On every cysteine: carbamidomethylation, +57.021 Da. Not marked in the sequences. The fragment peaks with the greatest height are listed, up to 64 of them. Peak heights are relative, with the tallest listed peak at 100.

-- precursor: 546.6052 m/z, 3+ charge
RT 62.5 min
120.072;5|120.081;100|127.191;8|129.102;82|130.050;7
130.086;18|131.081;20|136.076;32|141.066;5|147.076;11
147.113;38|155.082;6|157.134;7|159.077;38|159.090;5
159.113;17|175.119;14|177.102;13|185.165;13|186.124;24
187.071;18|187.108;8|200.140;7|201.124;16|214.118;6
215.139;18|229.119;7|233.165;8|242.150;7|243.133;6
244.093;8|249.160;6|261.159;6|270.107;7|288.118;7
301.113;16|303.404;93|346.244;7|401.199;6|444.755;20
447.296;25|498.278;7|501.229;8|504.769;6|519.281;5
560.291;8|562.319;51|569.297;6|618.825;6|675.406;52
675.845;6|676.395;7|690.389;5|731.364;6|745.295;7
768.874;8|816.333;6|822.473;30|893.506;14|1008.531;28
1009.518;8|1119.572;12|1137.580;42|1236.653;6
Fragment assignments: 147.113 y1 +K, 346.244 y3 +AK, 447.296 y4 +T, 562.319 y5 +D, 675.406 y6 +L, 822.473 y7 +F, 893.506 y8 +A, 1008.531 y9 +D, 504.769 y9 2+, 1137.580 y10 +E, 569.297 y10 2+, 1236.653 y11 +V, 618.825 y11 2+, 675.845 y12 2+ +N, 768.874 y14 2+ +GE, 159.077 b2 +TG, 288.118 b3 +E, 501.229 b5 +NV, 745.295 b7 +ED, 816.333 b8 +A, 129.102 y1-H2O, 130.086 y1-NH3, 1119.572 y10-H2O, 560.291 y10-H2O 2+, 731.364 y13-H2O 2+, 141.066 b2-H2O, 270.107 b3-H2O, 131.081 a2, 186.124 int(NV-CO), 187.071 int(GE), 200.140 int(AK), 201.124 int(VE-CO), 214.118 int(NV), 229.119 int(VE), 233.165 int(FL-CO), 244.093 int(EN), 261.159 int(FL), 301.113 int(GEN), 401.199 int(LDTA), 120.081 F immonium
Matches: {"TGENVEDAFLDTAKK": "confident, 99%"}
PTMs: none
Theoretical neutral mass: 1636.7944 Da
Cleavages seen: 13 of 14
Protein match: Ras-related protein Rab-14 (RAB14, A0A2B4SPE7)
Taxon: Stylophora pistillata
Order not shown by the fragments: A13-K14

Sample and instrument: The biological source of the sample is Stylophora pistillata. Recorded for this sample: material: whole body tissue; treatment: seawater pCO2 ~480 ppm (control); time: 62 days; medium: seawater at 28 C; method: Q Exactive HF, label-free. The peptides result from digestion with trypsin. Method used for fragmentation: HCD.